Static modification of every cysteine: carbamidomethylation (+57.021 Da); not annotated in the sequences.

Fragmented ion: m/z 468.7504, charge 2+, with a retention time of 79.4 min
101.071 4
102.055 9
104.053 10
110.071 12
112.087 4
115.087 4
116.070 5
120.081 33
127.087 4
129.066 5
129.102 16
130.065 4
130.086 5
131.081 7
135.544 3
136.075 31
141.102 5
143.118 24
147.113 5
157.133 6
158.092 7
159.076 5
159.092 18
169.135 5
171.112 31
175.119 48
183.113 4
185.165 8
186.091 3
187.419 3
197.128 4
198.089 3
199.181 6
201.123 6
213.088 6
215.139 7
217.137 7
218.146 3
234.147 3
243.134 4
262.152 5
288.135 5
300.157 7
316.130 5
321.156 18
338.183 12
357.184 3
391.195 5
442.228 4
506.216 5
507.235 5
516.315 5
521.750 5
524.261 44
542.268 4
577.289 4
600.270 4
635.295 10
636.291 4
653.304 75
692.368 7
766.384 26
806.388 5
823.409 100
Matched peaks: 823.41 -> y(6); 653.30 -> y(4); 175.12 -> y(1); 524.26 -> y(3); 171.11 -> b(2); 136.08 -> imm(Y); 766.38 -> y(5); 143.12 -> a(2); 159.09 -> imm(W); 321.16 -> y(2)-17; 338.18 -> y(2); 635.30 -> y(4)-18; 102.06 -> imm(E); 300.16 -> int(GIE); 215.14 -> int(IE-28); 158.09 -> y(1)-17; 806.39 -> y(6)-17; 288.14 -> int(EW-28); 316.13 -> int(EW); 507.24 -> y(3)-17; 243.13 -> int(IE); 112.09 -> imm(R-17)
Assignment: LGIEWYR
Est. probability: 99%
Modifications: none
Chemical formula: C45H65N11O11
Intensity explained: 67%
Bonds covered: 6 of 6
Taxon: Cupriavidus metallidurans
Precursor neutral mass: 935.486 Da
Residues whose order the peaks leave open: none

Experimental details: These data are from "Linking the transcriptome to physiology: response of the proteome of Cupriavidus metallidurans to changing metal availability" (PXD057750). Material from Cupriavidus metallidurans CH34 was analysed. Sample conditions: medium: Tris-buffered mineral salt medium with sodium gluconate. The proteins were cleaved with trypsin. Data were collected with HCD fragmentation on Orbitrap Exploris 480.